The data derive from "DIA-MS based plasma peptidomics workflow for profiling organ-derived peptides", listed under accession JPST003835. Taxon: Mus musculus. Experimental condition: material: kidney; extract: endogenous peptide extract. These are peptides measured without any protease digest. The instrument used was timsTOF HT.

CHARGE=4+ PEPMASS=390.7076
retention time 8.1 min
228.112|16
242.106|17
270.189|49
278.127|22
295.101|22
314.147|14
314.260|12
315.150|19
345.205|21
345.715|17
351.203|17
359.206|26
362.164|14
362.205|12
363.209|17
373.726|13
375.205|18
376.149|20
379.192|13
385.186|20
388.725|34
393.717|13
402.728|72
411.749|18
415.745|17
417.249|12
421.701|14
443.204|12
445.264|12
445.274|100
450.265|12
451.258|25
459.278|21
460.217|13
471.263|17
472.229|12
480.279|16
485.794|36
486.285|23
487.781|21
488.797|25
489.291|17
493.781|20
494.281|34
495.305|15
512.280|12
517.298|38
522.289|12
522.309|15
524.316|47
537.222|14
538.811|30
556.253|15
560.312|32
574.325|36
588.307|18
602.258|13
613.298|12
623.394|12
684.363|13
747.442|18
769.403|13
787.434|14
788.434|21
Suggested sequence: RLQRYSLSGGGASAH
Certainty: confident
Elemental formula: C65H106N24O21
Backbone bonds with an ion: 7 of 14
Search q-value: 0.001
Protein match: Serine/threonine-protein kinase 24 (Stk24, Q99KH8)
Position in protein: 417-431
Matched peaks:
228.112|16 ?
242.106|17 ?
270.189|49 b2
278.127|22 ?
295.101|22 ?
314.147|14 y3
314.260|12 ?
315.150|19 ?
345.205|21 ?
345.715|17 ?
351.203|17 ?
359.206|26 b5²⁺
362.164|14 ?
362.205|12 ?
363.209|17 ?
373.726|13 ?
375.205|18 ?
376.149|20 ?
379.192|13 ?
385.186|20 y4
388.725|34 ?
393.717|13 b6-H2O²⁺
402.728|72 b6²⁺
411.749|18 ?
415.745|17 ?
417.249|12 ?
421.701|14 ?
443.204|12 ?
445.264|12 ?
445.274|100 ?
450.265|12 b7-H2O²⁺
451.258|25 ?
459.278|21 b7²⁺
460.217|13 ?
471.263|17 ?
472.229|12 ?
480.279|16 ?
485.794|36 ?
486.285|23 ?
487.781|21 ?
488.797|25 ?
489.291|17 ?
493.781|20 b8-H2O²⁺
494.281|34 b8-NH3²⁺
495.305|15 ?
512.280|12 ?
517.298|38 ?
522.289|12 b9-H2O²⁺
522.309|15 ?
524.316|47 ?
537.222|14 ?
538.811|30 ?
556.253|15 y7
560.312|32 ?
574.325|36 ?
588.307|18 b11²⁺
602.258|13 ?
613.298|12 ?
623.394|12 ?
684.363|13 ?
747.442|18 ?
769.403|13 ?
787.434|14 b6-NH3
788.434|21 ?